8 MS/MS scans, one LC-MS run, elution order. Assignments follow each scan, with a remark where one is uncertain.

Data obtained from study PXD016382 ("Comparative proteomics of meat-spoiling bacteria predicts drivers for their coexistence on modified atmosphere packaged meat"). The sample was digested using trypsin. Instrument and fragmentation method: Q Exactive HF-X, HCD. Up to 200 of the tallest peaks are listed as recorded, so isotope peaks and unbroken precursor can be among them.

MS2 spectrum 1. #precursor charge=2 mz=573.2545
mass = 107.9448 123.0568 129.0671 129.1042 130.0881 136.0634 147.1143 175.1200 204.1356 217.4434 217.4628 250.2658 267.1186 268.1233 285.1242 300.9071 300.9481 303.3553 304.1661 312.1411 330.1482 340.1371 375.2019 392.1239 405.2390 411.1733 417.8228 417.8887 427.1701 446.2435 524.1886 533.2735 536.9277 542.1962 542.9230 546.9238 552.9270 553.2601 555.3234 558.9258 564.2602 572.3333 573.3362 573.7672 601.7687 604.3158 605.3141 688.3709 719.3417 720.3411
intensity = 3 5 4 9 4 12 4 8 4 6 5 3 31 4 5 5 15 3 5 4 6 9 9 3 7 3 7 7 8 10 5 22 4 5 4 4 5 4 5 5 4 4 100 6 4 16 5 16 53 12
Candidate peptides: unassigned

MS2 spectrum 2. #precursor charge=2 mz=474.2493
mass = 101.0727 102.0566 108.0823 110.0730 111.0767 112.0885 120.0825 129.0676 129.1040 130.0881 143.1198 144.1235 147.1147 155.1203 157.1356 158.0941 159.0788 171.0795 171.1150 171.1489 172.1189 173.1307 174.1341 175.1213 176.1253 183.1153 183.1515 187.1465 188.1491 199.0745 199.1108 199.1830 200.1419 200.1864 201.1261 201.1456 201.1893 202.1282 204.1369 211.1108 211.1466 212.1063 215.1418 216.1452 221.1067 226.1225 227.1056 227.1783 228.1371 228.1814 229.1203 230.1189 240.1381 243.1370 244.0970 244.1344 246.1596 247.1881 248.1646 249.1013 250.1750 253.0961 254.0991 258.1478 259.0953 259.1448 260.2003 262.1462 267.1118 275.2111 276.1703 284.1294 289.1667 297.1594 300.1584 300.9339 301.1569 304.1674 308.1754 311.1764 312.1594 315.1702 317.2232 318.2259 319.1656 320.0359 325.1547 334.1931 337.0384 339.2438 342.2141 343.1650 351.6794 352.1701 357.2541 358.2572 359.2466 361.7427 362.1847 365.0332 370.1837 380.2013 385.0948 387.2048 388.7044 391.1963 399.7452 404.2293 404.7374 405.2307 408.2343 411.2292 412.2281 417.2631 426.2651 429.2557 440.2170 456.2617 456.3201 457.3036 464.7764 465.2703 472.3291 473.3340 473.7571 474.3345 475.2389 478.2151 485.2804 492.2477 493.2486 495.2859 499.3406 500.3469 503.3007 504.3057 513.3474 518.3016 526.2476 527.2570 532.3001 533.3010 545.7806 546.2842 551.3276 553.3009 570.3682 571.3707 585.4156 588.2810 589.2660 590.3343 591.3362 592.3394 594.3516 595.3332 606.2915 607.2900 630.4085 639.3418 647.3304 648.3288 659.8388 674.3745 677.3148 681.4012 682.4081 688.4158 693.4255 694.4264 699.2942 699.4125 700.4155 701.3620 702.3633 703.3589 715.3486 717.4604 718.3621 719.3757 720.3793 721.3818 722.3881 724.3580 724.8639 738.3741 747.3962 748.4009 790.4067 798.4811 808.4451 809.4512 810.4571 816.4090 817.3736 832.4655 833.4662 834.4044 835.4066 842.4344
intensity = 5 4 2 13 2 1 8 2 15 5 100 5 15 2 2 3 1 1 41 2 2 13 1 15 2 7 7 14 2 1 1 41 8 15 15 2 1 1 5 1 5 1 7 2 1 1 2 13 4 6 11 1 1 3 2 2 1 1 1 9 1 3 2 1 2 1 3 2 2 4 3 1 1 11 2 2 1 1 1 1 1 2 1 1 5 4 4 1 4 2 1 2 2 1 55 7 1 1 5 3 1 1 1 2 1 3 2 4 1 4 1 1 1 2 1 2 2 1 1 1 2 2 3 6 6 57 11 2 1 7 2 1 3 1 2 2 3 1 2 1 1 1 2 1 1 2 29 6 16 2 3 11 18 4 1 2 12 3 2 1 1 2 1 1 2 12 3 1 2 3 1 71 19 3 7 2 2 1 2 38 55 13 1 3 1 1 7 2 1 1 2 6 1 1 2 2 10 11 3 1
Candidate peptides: {"LDLNTSER": "90%"}
Residues the ladder does not order: none
Peak identities: imm. E (102.0566), imm. R-17 (112.0885), y1-17 (158.0941), y1 (175.1213), y1 isotope (176.1253), a2 (201.1261), a2 isotope (202.1282), b2-18 (211.1108), b2 (229.1203), y2 (304.1674), y6-17^2 (351.6794), y3 (391.1963), y4 (492.2477), y4 isotope (493.2486), y5-18 (588.2810), y5-17 (589.2660), y5 (606.2915), y5 isotope (607.2900), y6-18 (701.3620), y6 (719.3757), y7-17 (817.3736), y7 (834.4044), y7 isotope (835.4066)
Apparently also in the isolation window: LLESVQTR (2+, m/z 473.28): b2 (227.1783), y2 (276.1703), y3 (404.2293), y4 (503.3007), y5 (590.3343), y7 (832.4655)

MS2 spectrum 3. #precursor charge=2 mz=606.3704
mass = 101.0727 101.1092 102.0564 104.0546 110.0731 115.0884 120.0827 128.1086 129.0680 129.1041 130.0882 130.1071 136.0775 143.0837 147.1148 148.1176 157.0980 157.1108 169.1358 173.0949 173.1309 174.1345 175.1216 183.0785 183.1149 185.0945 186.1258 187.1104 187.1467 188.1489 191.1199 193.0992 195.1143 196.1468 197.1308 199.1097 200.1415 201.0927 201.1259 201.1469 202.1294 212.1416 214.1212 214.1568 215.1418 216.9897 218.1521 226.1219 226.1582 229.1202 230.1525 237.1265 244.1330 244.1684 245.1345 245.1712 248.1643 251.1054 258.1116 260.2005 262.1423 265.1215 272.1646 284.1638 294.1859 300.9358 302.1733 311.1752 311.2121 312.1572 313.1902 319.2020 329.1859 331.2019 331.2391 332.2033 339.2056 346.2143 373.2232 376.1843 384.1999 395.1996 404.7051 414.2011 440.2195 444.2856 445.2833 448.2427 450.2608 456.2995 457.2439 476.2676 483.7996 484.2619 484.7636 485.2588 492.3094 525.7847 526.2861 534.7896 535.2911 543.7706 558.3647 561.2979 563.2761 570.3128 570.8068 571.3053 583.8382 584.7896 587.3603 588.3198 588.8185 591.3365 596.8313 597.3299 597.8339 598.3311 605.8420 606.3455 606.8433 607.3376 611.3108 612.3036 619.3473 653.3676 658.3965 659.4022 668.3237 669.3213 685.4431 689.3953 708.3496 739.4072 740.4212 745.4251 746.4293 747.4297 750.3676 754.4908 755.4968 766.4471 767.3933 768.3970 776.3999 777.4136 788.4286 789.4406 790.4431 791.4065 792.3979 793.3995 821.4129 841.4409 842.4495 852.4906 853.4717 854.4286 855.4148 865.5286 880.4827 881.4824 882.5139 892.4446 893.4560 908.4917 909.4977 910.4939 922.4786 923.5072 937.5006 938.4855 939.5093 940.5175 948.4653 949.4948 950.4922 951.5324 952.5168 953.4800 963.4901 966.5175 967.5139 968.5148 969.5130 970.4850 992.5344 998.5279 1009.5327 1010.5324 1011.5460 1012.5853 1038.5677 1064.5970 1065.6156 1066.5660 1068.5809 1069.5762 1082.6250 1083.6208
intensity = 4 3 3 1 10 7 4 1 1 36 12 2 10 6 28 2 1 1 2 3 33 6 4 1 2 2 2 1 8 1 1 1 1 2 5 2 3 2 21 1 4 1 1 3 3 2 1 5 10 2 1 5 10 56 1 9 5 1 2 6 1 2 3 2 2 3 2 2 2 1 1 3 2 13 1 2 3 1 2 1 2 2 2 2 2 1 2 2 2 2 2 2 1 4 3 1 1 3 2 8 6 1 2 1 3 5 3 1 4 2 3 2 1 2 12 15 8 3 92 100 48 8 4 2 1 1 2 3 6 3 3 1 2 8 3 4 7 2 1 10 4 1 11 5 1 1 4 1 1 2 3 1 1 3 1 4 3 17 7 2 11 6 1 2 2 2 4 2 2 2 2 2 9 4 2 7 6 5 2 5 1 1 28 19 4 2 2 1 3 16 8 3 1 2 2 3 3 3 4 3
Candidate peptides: not identified
Seems to contain ions of: KAEQPVLNALK (2+, m/z 605.87): b2 (200.1415), b4 (457.2439), y5 (558.3647), b7 (766.4471), b8 (880.4827), b9 (951.5324), y10 (1082.6250)

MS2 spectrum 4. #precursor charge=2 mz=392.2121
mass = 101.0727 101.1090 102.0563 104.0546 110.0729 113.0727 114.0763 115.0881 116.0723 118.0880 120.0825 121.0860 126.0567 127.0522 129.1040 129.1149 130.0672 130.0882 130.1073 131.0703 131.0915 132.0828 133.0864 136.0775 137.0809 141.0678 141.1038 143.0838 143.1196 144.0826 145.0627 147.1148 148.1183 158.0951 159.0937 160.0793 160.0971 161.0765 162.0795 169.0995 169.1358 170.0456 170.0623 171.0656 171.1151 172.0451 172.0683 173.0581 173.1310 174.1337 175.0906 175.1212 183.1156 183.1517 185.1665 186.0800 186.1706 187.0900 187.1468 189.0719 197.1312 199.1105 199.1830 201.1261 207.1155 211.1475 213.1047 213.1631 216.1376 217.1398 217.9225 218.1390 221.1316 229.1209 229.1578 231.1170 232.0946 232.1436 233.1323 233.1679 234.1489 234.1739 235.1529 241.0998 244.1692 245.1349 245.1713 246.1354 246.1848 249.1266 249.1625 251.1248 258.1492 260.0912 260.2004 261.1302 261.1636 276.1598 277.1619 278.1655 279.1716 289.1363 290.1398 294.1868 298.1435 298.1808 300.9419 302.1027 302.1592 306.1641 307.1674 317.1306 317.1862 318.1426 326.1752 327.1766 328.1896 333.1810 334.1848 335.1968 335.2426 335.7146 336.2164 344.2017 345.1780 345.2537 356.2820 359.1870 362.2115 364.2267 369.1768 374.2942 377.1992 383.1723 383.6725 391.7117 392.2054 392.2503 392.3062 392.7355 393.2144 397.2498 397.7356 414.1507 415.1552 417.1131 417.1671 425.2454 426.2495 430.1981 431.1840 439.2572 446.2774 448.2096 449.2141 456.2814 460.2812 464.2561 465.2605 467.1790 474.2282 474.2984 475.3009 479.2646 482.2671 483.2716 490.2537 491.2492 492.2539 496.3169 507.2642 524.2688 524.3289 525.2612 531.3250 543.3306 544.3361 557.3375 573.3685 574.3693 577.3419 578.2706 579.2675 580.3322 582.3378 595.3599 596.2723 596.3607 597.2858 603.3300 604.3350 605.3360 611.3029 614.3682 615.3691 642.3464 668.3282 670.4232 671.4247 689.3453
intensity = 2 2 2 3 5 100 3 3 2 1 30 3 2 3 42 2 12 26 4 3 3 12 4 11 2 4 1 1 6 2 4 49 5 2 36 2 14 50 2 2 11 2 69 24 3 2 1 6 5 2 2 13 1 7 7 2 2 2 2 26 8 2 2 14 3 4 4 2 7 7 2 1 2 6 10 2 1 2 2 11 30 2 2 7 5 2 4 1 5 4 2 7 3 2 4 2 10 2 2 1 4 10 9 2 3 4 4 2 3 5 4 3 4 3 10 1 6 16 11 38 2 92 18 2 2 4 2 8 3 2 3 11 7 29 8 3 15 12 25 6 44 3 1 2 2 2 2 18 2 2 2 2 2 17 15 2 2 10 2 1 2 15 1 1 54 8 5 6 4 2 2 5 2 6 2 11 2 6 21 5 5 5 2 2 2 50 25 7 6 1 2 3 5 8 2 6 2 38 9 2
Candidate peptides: {"GMIFTSK": "80%"}
Peak identities: imm. K (101.1090), imm. M (104.0546), imm. F (120.0825), imm. F isotope (121.0860), y1-18 (129.1040), y1-17 (130.0882), y1-17 isotope (131.0915), y1 (147.1148), y1 isotope (148.1183), a2 (161.0765), a2 isotope (162.0795), b2 (189.0719), y2-18 (216.1376), y2 (234.1489), y2 isotope (235.1529), y5^2 (298.1808), b3 (302.1592), y3-18 (317.1862), y3 (335.1968), internal IFT-18 (344.2017), internal IFT (362.2115), internal MIF (392.2054), y4-18 (464.2561), y4-18 isotope (465.2605), y4 (482.2671), y4 isotope (483.2716), y5-18 (577.3419)

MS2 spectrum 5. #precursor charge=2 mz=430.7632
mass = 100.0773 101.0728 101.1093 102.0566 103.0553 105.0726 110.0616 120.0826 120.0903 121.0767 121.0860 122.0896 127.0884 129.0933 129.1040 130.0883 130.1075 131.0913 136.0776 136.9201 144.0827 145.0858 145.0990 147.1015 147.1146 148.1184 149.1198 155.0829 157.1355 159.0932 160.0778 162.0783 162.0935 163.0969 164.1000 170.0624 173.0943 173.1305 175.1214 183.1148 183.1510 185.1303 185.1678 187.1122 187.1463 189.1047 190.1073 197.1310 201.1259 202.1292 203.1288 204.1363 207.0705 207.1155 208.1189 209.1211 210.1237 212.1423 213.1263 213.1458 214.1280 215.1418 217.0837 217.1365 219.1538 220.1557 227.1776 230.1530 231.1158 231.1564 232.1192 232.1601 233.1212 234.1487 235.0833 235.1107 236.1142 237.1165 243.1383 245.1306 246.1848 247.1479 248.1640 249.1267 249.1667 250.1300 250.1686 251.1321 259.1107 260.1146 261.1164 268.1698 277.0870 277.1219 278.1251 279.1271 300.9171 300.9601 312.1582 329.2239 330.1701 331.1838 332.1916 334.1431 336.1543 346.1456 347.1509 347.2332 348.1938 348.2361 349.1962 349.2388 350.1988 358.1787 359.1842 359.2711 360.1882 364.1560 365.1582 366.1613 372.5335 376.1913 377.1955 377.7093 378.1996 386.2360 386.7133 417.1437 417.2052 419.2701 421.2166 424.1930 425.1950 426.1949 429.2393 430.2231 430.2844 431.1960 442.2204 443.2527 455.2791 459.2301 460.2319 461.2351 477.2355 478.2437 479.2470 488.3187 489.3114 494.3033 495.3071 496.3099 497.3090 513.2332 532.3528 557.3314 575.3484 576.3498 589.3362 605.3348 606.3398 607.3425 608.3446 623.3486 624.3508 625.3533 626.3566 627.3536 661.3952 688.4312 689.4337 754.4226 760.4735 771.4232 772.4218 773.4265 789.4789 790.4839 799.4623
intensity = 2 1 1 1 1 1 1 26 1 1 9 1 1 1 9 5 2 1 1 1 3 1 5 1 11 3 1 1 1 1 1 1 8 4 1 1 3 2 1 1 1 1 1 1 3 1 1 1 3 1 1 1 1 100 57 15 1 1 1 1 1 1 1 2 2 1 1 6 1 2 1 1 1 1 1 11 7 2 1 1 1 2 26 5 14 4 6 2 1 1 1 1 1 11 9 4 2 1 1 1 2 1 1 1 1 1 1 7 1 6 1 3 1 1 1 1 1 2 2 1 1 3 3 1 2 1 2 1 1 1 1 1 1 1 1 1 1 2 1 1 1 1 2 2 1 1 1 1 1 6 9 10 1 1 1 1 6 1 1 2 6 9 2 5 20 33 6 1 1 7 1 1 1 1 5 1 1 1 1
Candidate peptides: {"ATLSELVK": "90%"}
Residues the ladder does not order: none
Peak identities: imm. K (101.1093), imm. E (102.0566), y1-18 (129.1040), y1-17 (130.0883), y1-18 isotope (130.1075), y1-17 isotope (131.0913), a2 (145.0990), y1 (147.1146), y1 isotope (148.1184), y1 2nd isotope (149.1198), b2-18 (155.0829), b2 (173.0943), y2 (246.1848), b3-18 (268.1698), y3 (359.2711), y7-18^2 (386.2360), y4 (488.3187), y5-18 (557.3314), y5 (575.3484), y5 isotope (576.3498), y6 (688.4312), y6 isotope (689.4337), y7 (789.4789), y7 isotope (790.4839)
Apparently also in the isolation window: SFEFVTK (2+, m/z 429.23): b2 (235.1107), y2 (248.1640), y3 (347.2332), b3 (364.1560), y4 (494.3033), y5 (623.3486)

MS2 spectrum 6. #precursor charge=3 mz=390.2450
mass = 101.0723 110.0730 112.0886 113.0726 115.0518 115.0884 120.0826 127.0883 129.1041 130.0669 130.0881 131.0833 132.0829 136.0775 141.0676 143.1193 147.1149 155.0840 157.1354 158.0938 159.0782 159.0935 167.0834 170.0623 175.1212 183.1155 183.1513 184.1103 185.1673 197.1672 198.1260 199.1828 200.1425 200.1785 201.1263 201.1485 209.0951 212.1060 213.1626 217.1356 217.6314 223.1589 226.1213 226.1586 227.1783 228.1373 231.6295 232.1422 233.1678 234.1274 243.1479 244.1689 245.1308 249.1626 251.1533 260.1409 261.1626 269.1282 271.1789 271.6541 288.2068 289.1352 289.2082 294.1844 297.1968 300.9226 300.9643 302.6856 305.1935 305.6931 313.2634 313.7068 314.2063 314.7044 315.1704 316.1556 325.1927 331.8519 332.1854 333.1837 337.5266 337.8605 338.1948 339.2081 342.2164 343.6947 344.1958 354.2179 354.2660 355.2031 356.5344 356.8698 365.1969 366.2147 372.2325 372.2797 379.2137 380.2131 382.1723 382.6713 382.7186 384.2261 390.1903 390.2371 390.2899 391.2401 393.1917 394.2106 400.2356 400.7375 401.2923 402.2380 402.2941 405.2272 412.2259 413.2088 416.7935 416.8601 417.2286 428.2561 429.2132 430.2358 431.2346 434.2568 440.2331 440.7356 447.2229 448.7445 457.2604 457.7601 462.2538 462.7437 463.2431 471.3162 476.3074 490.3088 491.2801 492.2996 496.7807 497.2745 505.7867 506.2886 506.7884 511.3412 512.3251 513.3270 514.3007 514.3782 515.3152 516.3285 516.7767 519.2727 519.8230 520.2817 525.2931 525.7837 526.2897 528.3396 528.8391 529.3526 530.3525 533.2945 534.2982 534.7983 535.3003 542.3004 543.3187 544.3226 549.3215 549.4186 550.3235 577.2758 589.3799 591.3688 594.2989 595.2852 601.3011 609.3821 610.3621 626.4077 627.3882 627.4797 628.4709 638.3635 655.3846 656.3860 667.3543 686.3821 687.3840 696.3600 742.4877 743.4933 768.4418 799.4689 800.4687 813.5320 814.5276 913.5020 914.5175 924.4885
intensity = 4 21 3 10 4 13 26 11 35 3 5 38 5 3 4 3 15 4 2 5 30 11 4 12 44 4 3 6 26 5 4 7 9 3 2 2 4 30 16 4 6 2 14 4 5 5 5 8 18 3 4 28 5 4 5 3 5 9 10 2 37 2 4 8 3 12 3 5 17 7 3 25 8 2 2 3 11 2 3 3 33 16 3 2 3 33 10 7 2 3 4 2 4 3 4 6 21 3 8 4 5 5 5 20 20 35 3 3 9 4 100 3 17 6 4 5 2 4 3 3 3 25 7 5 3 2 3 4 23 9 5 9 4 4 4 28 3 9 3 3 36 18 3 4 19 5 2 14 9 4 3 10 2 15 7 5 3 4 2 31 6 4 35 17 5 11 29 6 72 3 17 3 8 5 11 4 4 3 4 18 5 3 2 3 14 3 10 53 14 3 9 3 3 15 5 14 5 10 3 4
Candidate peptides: {"KVSDLPQLLR": "98%"}
Residues the ladder does not order: K1-D4
Peak identities: imm. Q (101.0723), imm. R-17 (112.0886), y1-17 (158.0938), y1 (175.1212), a2 (200.1785), y3^2 (201.1485), y2-17 (271.1789), y2 (288.2068), y2 isotope (289.2082), b3-18 (297.1968), y5-17^2 (305.1935), y5-17^2 isotope (305.6931), y5^2 (313.7068), y5^2 isotope (314.2063), internal SDL (316.1556), internal LPQ (339.2081), y3 (401.2923), a4 (402.2380), y3 isotope (402.2941), b4-18 (412.2259), b4-17 (413.2088), b4 (430.2358), y4-18 (511.3412), y4-17 (512.3251), y4-17 isotope (513.3270), y4 (529.3526), y4 isotope (530.3525), b5 (543.3187), b5 isotope (544.3226), y5-17 (609.3821), y5 (626.4077), b7 (768.4418)
Apparently also in the isolation window: TGPNLHGLFGR (3+, m/z 390.22): b2 (159.0782), y2 (232.1422), y3 (379.2137), y4 (492.2996), y5 (549.3215), y6 (686.3821), y7 (799.4689)

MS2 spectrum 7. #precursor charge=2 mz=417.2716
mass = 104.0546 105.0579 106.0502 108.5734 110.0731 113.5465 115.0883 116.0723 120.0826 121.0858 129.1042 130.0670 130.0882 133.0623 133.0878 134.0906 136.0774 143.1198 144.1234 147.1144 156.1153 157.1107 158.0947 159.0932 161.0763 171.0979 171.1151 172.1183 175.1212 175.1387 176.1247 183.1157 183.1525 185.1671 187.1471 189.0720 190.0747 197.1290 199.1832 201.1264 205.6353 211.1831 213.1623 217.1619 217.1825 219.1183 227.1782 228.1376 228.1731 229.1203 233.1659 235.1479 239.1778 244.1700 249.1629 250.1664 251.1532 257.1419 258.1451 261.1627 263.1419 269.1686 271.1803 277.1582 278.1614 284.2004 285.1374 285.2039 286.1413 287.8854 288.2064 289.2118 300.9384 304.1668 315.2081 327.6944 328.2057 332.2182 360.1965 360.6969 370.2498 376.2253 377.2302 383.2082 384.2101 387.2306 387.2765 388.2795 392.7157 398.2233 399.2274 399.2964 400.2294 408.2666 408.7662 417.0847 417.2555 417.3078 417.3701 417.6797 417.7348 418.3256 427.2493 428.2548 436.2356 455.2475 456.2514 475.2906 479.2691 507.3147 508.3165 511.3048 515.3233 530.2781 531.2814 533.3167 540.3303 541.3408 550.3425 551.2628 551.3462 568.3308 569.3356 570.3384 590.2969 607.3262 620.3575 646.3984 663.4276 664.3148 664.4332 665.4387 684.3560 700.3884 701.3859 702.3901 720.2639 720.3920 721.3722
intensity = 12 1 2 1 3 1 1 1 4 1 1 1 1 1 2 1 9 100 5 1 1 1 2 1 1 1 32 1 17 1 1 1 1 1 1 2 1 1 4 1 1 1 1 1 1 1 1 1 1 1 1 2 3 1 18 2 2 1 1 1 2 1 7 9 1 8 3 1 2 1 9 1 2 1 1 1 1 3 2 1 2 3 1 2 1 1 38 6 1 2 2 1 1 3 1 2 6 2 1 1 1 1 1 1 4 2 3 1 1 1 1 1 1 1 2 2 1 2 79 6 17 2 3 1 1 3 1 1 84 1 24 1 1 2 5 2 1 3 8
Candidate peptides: {"GILYVLR": "85%"}
Residues the ladder does not order: G1-I2
Peak identities: imm. Y (136.0774), a2 (143.1198), a2 isotope (144.1234), y1-18 (157.1107), y1-17 (158.0947), b2 (171.1151), b2 isotope (172.1183), y1 (175.1212), y1 isotope (176.1247), internal VL-28 (185.1671), internal IL-28 (199.1832), internal VL (213.1623), internal IL (227.1782), internal YV-28 (235.1479), internal LY-28 (249.1629), internal LY-28 isotope (250.1664), internal YV (263.1419), y2-17 (271.1803), internal LY (277.1582), internal LY isotope (278.1614), b3 (284.2004), b3 isotope (285.2039), y2 (288.2064), y2 isotope (289.2118), y5^2 (332.2182), y3-17 (370.2498), internal LYV (376.2253), internal LYV isotope (377.2302), y3 (387.2765), y3 isotope (388.2795), p-18^2 (408.2666), p-18^2 isotope (408.7662), y4-17 (533.3167), y4 (550.3425), y4 isotope (551.3462), y5-17 (646.3984), y5 (663.4276), y5 isotope (664.4332), y5 2nd isotope (665.4387)

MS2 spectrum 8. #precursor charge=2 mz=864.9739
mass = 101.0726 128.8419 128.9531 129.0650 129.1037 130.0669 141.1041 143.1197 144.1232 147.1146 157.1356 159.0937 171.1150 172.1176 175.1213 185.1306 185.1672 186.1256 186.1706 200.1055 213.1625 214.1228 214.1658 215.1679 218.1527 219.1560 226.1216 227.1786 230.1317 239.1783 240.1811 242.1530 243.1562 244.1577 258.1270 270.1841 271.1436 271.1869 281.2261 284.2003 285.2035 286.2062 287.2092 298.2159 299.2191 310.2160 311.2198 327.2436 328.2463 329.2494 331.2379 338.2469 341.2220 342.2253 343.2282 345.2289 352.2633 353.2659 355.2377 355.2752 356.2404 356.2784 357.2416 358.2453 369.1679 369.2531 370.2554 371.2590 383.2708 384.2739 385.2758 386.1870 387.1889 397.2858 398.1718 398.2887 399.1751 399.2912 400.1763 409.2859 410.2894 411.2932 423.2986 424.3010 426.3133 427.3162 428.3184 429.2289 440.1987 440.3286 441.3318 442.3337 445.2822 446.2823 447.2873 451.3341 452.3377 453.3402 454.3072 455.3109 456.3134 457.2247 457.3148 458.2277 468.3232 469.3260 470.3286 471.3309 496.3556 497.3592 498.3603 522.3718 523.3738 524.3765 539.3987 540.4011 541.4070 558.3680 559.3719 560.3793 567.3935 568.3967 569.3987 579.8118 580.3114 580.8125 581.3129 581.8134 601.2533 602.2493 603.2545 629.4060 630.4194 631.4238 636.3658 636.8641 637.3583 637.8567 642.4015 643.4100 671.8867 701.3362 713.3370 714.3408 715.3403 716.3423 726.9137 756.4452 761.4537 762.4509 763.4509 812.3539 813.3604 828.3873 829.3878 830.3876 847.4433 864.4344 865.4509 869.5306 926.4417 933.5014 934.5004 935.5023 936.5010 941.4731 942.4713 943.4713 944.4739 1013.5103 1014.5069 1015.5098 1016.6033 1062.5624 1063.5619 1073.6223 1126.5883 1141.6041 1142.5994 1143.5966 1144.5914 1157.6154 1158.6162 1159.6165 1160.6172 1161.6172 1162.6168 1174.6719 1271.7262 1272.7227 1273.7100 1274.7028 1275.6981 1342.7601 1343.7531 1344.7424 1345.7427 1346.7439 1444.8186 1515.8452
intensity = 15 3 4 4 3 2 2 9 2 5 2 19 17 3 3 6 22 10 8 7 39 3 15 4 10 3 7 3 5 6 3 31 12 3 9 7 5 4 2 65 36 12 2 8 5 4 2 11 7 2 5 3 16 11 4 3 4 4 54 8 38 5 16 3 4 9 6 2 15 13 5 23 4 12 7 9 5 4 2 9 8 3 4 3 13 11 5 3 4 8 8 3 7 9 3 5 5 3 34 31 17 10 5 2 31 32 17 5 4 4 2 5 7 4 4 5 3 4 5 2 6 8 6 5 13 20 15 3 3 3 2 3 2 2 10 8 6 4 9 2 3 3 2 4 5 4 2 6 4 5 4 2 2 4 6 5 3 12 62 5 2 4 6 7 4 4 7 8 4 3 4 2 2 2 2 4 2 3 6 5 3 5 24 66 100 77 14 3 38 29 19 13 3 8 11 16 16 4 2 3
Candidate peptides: none found